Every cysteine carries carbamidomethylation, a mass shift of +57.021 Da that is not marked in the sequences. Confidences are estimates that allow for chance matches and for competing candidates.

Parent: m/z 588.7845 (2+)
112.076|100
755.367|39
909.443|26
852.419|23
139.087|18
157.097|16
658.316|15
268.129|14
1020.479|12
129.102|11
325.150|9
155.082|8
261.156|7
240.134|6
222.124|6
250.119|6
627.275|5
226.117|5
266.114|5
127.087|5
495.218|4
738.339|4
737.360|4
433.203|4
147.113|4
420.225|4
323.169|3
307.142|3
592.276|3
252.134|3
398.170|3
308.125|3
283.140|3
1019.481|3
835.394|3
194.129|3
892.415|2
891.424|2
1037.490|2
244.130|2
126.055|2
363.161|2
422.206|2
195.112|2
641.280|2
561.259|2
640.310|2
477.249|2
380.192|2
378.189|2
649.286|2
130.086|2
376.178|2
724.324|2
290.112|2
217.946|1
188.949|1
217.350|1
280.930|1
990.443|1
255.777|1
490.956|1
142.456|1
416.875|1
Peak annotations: a1 (112.076), GP-CO internal (127.087), y1-H2O (129.102), y1-NH3 (130.086), y1 (147.113), GP internal (155.082), PP internal (195.112), PQ internal (226.117), a2 (240.134), y2-NH3 (244.130), b2-H2O (250.119), GPP internal (252.134), y2 (261.156), b2 (268.129), QGP internal (283.140), b3-H2O (307.142), b3-NH3 (308.125), PPQ internal (323.169), b3 (325.150), y3 (376.178), y7++ (378.189), QGPP internal (380.192), PQGD internal (398.170), PPPQ internal (420.225), b4 (422.206), y4 (433.203), PPPQG internal (477.249), PPQGD internal (495.218), y5 (561.259), PPPQGD internal (592.276), y6-H2O (640.310), y6-NH3 (641.280), y6 (658.316), y7-H2O (737.360), y7-NH3 (738.339), y7 (755.367), y8-NH3 (835.394), y8 (852.419), y9-H2O (891.424), y9-NH3 (892.415), y9 (909.443), y10-H2O (1019.481), y10-NH3 (1020.479), y10 (1037.490)
Leading candidate: (ac)-PQGPPPQGDNK (confidence 0.99)
Modified residues: acetylation on the N-terminus
Formula: C50H77N15O18
Error: -2.3 ppm
Matched intensity: 83%
Backbone bonds with an ion: 10 of 10
Protein: Basic salivary proline-rich protein 2 (PRB2, P02812)
Protein's organism: Homo sapiens
Residues the ladder does not order: none

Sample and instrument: This sample is of Homo sapiens origin. For digestion, trypsin was used. The technique used to fragment the peptides was HCD.